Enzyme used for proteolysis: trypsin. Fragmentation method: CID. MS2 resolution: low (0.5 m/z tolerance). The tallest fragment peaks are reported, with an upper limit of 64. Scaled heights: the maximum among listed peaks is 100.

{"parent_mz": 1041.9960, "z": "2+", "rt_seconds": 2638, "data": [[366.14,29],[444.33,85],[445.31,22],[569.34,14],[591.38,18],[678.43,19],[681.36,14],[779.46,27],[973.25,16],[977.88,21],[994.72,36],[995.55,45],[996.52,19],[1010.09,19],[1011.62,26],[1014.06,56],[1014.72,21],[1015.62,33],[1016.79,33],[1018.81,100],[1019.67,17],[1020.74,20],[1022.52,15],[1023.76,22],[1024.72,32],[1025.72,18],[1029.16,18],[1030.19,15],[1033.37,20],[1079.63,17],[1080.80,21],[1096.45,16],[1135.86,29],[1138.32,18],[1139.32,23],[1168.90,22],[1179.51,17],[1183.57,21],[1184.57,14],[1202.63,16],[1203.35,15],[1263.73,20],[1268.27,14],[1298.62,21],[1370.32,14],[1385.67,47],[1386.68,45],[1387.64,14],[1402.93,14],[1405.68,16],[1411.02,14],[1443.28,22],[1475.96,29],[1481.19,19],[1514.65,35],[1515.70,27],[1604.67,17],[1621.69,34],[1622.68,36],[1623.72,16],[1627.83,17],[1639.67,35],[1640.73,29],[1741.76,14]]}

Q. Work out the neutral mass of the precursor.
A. It is 2081.977 Da, since (m/z − 1.00728) × 2 gives that value.

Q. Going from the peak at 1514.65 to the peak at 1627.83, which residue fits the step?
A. Observed difference: 113.18. Matching residue: leucine or isoleucine (L/I). Residue mass: 113.08.

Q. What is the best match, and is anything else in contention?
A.
* NNLNLESDSTSETSFPLSK 99%

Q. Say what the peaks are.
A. 444.33 = y4, 591.38 = y5, 678.43 = y6, 779.46 = y7, 995.55 = y9, 1096.45 = y10, 1183.57 = y11, 1298.62 = y12, 1385.67 = y13, 1514.65 = y14, 1627.83 = y15, 1741.76 = y16, 569.34 = b5, 1405.68 = b13, 1639.67 = b15, 681.36 = b6-NH3, 1621.69 = b15-H2O, 445.31 = y4 13C, 996.52 = y9 13C, 1184.57 = y11 13C, 1386.68 = y13 13C, 1515.70 = y14 13C, 1622.68 = b15-H2O 13C, 1640.73 = b15 13C

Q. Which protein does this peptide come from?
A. Isthmin-1 (Ism1, A2ATD1), residues 40 to 58.

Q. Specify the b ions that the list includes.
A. b5, b13 and b15.

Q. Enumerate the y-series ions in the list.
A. y4, y5, y6, y7, y9, y10, y11, y12, y13, y14, y15 and y16.